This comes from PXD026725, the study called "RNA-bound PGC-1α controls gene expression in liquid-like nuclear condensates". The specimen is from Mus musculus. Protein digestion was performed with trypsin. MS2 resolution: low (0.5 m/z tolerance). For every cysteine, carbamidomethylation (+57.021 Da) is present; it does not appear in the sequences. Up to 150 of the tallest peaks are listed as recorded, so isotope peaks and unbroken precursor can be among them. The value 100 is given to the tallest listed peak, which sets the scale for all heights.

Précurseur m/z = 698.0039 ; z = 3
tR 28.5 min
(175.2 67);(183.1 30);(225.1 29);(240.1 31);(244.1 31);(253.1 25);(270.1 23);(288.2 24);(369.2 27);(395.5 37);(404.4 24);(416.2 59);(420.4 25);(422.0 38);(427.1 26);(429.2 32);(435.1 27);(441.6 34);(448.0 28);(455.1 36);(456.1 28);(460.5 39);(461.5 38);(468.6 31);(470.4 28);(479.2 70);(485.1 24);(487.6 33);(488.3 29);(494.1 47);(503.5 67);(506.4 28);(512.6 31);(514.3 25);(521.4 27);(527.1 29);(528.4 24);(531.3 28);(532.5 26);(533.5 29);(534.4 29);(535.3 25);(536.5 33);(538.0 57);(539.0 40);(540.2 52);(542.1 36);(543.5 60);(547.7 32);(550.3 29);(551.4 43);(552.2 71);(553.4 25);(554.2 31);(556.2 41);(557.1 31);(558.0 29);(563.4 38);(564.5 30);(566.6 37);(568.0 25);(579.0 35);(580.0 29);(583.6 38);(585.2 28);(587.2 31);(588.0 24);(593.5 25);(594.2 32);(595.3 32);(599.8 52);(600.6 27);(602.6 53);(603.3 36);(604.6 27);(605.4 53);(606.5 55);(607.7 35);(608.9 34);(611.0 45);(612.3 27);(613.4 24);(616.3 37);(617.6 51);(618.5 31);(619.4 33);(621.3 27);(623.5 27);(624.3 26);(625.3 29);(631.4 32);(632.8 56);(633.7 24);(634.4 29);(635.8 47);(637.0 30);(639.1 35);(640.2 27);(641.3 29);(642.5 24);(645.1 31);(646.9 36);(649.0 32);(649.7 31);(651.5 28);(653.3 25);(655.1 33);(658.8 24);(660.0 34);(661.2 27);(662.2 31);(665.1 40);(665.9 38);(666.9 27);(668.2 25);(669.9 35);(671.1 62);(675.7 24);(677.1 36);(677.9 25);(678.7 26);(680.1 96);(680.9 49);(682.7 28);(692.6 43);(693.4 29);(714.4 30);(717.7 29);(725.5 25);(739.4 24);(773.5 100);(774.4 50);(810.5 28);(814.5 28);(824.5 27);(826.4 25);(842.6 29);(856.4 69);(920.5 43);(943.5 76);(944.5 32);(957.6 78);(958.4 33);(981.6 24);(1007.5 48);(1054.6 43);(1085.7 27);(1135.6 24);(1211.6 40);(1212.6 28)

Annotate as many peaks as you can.
175.2 = y1 +R, 288.2 = y2 +I, 416.2 = y3 +Q, 773.5 = y6 +GNW, 920.5 = y7 +M(+15.99), 1007.5 = y8 +S, 1135.6 = y9 +Q, 842.6 = b7, 957.6 = b8 +D, 1085.7 = b9 +Q, 543.5 = b9++, 824.5 = b7-H2O, 602.6 = y4 or b15+++, 774.4 = y6 isotope, 958.4 = b8 isotope

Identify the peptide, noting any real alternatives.
LRNKSNEDQSM(+15.99)GNWQIR (0.99)

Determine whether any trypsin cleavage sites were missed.
Cleavage was missed after R2 and K4, for a total of 2.

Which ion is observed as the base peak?
m/z 773.5 is y6: the last 6 residues (GNWQIR), charge 1+.

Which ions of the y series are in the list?
y1, y2, y3, y6, y7, y8 and y9.

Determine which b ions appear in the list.
b7, b8 and b9.